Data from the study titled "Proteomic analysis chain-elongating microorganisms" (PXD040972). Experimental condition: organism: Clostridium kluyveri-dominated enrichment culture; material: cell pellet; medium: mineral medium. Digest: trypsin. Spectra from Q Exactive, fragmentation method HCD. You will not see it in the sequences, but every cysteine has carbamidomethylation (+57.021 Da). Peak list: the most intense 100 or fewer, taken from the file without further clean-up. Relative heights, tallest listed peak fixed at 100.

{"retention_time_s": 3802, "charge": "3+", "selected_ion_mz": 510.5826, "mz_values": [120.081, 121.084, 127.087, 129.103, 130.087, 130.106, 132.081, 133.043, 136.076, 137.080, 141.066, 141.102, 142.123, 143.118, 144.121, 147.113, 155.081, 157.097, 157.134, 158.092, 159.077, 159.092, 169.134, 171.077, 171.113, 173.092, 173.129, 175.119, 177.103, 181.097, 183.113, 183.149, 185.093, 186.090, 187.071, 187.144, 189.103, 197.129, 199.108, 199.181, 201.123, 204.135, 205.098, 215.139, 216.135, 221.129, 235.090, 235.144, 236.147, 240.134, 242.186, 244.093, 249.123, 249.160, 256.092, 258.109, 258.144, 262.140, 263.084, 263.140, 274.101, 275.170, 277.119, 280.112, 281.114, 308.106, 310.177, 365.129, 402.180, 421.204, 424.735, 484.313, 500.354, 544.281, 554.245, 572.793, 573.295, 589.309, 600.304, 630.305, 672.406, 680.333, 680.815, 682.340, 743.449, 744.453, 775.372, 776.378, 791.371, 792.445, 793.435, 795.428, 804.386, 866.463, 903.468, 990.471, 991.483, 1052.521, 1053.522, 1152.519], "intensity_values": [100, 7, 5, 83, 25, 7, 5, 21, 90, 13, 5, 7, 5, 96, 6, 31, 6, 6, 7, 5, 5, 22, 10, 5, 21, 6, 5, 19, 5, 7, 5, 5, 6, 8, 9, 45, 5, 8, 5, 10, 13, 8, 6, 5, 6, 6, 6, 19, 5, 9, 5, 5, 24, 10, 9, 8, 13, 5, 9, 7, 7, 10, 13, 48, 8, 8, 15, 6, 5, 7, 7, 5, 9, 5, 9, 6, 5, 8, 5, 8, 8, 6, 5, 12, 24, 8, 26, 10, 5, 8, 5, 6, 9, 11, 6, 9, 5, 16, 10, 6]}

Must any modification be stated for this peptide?
No, none to report.

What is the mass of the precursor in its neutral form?
Subtract 1.00728 from the m/z and multiply the result by 3: 1528.726 Da.

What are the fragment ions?
147.11	y1+
310.18	y2+
554.25	y4+
682.34	y5+
795.43	y6+
866.46	y7+
1052.52	y9+
600.30	y10++
171.11	b2+
129.10	y1-H2O+
130.09	y1-NH3+
421.20	y3-H2O+
143.12	a2+
258.11	int(GEA)
365.13	int(CFG)
120.08	imm F
133.04	imm C(cam)
136.08	imm Y
121.08	imm F isotope
130.11	y1-H2O+ isotope
137.08	imm Y isotope
144.12	a2+ isotope
1053.52	y9+ isotope

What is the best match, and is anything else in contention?
1. AVCFGEALKDEYK (secure)

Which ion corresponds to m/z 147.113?
At m/z 147.113 the ion is y1+, which denotes the last residue (K), charge 1+.

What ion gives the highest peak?
The peak at m/z 120.081 is assigned to imm F, which represents the immonium ion of phenylalanine.